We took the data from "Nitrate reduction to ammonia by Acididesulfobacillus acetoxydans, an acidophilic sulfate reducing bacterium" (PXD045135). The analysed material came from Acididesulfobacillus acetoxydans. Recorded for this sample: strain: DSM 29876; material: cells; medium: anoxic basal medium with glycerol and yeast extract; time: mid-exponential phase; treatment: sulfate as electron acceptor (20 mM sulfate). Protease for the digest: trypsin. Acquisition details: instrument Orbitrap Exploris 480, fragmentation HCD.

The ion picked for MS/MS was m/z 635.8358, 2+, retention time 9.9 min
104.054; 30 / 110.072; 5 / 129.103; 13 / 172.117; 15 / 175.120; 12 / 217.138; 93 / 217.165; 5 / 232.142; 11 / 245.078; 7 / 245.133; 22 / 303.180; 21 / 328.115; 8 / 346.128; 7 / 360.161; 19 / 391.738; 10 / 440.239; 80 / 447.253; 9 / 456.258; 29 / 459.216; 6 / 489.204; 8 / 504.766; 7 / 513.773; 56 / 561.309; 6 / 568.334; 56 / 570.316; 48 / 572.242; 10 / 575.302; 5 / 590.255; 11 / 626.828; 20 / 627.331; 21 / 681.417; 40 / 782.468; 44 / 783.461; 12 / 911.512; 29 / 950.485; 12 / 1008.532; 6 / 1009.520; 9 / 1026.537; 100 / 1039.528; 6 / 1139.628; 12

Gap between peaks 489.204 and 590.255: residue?
Observed 101.051, residue mass 101.048, matched to threonine (T).

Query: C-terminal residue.
R (arginine).

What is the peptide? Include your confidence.
MLDETLKHAGR (0.99)

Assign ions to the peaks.
imm(M) (104.054); imm(H) (110.072); y(1) (175.120); a(2) (217.138); y(2) (232.142); internal-DE (245.078); b(2) (245.133); y(3) (303.180); internal-DET-H2O (328.115); internal-DET (346.128); b(3) (360.161); y(7)++ (391.738); y(4) (440.239); y(8)-H2O++ (447.253); y(8)++ (456.258); b(4) (489.204); y(9)-H2O++ (504.766); y(9)++ (513.773); y(10)-H2O++ (561.309); y(5) (568.334); y(10)++ (570.316); b(5)-H2O (572.242); b(5) (590.255); precursor-H2O++ (626.828); precursor-H2O++ isotope (627.331); y(6) (681.417); y(7) (782.468); y(8) (911.512); b(8)-H2O (950.485); y(9)-H2O (1008.532); y(9)-NH3 (1009.520); y(9) (1026.537); b(9) (1039.528); y(10) (1139.628)

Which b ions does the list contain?
b2, b3, b4, b5 and b9.

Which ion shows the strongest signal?
What appears at m/z 1026.537 is y(9), namely the last 9 residues (DETLKHAGR), charge 1+.

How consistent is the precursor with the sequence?
A theoretical m/z of 635.8323 puts the error at +5.6 ppm.